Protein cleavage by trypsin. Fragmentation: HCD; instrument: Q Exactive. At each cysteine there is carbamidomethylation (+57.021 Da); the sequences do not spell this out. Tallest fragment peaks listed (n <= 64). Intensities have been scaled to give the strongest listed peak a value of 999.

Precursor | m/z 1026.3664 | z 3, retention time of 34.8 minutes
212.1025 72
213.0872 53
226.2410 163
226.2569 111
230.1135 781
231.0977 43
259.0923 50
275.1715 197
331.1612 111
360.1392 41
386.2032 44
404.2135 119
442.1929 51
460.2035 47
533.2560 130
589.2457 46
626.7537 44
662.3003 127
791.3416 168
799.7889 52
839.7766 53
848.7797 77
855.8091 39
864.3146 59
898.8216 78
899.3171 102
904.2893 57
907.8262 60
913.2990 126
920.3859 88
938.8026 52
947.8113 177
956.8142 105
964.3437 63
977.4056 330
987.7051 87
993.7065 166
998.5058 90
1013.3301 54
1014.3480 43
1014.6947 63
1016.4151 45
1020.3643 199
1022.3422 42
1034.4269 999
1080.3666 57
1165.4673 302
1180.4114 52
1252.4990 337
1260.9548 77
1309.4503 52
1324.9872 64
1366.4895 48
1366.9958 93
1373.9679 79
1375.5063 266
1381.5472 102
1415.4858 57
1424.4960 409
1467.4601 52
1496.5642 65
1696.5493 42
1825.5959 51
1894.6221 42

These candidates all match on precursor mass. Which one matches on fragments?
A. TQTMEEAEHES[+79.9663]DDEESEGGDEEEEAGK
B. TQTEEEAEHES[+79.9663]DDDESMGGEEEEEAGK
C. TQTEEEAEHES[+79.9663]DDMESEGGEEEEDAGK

Choice B, TQTEEEAEHES[+79.9663]DDDESMGGEEEEEAGK.

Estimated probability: 0.99
What each peak is:
212.1025 → b2-H2O
213.0872 → b2-NH3
230.1135 → b2
231.0977 → TE internal
259.0923 → EE internal
275.1715 → y3
331.1612 → b3
360.1392 → TEE internal
386.2032 → y4-H2O
404.2135 → y4
442.1929 → b4-H2O
460.2035 → b4
533.2560 → y5
589.2457 → b5
626.7537 → y12++
662.3003 → y6
791.3416 → y7
799.7889 → b14-H3PO4++
839.7766 → b14-H2O++
848.7797 → b14++
864.3146 → b15-H3PO4++
904.2893 → b15-H2O++
907.8262 → b16-H3PO4++
913.2990 → b15++
920.3859 → y8
938.8026 → y17-NH3++
947.8113 → b16-H2O++
956.8142 → b16++
977.4056 → y9
993.7065 → parent-H3PO4+++
1013.3301 → b17-H2O++
1016.4151 → y10-H2O
1020.3643 → parent-H2O+++
1022.3422 → b17++
1034.4269 → y10
1080.3666 → y19++
1165.4673 → y11
1180.4114 → y21++
1252.4990 → y12
1309.4503 → y23++
1324.9872 → y24-H3PO4++
1373.9679 → y24++
1375.5063 → y25-H3PO4++
1381.5472 → y13
1415.4858 → y25-H2O++
1424.4960 → y25++
1496.5642 → y14
1696.5493 → b14
1825.5959 → b15
1894.6221 → b16-H2O